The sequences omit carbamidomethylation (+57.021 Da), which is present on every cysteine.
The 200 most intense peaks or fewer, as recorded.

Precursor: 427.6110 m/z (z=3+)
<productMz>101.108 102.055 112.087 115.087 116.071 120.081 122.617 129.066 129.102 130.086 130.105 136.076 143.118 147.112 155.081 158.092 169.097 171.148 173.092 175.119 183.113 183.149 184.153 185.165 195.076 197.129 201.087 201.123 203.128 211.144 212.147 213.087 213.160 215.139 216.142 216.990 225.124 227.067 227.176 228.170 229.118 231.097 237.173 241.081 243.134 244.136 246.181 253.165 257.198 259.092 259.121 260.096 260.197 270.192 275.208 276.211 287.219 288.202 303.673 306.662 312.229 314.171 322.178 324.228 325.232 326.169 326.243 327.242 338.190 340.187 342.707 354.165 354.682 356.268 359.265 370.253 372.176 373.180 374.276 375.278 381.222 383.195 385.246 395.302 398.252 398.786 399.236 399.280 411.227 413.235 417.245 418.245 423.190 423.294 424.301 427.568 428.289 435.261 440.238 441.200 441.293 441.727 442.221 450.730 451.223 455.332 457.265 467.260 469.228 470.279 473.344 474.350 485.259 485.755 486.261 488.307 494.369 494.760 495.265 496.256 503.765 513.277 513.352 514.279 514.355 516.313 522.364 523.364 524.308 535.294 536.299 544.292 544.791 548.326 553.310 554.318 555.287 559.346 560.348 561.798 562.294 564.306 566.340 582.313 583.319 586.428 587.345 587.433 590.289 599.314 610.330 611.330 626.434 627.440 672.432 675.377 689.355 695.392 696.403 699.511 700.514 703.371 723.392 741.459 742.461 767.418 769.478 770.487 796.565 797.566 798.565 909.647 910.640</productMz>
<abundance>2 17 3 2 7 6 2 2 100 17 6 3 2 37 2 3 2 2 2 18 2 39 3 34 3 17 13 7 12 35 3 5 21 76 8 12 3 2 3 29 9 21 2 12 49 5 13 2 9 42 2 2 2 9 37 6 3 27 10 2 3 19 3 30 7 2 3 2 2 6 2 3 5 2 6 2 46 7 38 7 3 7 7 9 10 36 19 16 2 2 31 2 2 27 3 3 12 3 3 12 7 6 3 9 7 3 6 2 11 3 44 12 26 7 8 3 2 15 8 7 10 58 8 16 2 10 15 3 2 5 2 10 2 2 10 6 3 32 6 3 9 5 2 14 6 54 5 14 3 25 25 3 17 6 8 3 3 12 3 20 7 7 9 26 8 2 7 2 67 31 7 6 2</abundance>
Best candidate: IEELPLLVVKK (confident, 99%)
PTMs: none; Formula: C61H109N13O16; Calculated monoisotopic mass: 1279.8115 Da; Error: -0.3 ppm; Backbone bonds with an ion: 9 of 10; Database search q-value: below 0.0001
Peak identities: y1-H2O+ = 129.102, a2+ = 215.139, y7+ = 796.565, y5+ = 586.428, b2+ = 243.134, b3+ = 372.176, y4+ = 473.344, y3+ = 374.276, y2+ = 275.208, y1+ = 147.112, y7++ = 398.786, b10-NH3++ = 559.346, y7+ M+1 = 797.566, LPL internal = 324.228, PLLV internal = 423.294, b4+ = 485.259, y6+ = 699.511, immonium E = 102.055, y1-NH3+ = 130.086, PLLVV internal = 522.364, b5+ = 582.313, y5+ M+1 = 587.433, b6+ = 695.392, y4+ M+1 = 474.350, EELP internal = 469.228, y2-H2O+ = 257.198, a2+ M+1 = 216.142, b4+ M+1 = 486.261, y3+ M+1 = 375.278, y7+ M+2 = 798.565, b3+ M+1 = 373.180, y6+ M+1 = 700.514, LPL internal M+1 = 325.232, y8+ = 909.647, a5+ = 554.318, a4+ = 457.265, y2+ M+1 = 276.211, y1-H2O+ M+1 = 130.105, ELP internal = 340.187, b5+ M+1 = 583.319, b5-H2O+ = 564.306, b2+ M+1 = 244.136, LLV internal = 326.243, b3-H2O+ = 354.165, PLLVV internal M+1 = 523.364, y8++ = 455.332, b2-H2O+ = 225.124, LVV internal = 312.229, ELP-H2O internal = 322.178, immonium K = 101.108, y3-H2O+ = 356.268, y4++ = 237.173

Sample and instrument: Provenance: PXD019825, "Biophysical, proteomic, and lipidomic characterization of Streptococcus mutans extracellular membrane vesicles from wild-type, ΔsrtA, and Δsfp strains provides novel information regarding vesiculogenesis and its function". Species of origin: Streptococcus mutans serotype C. The sample: material: cytoplasmic membrane; medium: Terleckyj defined medium; genotype: wild type. Peptides were generated by digestion with trypsin. Spectrometer: Q Exactive HF.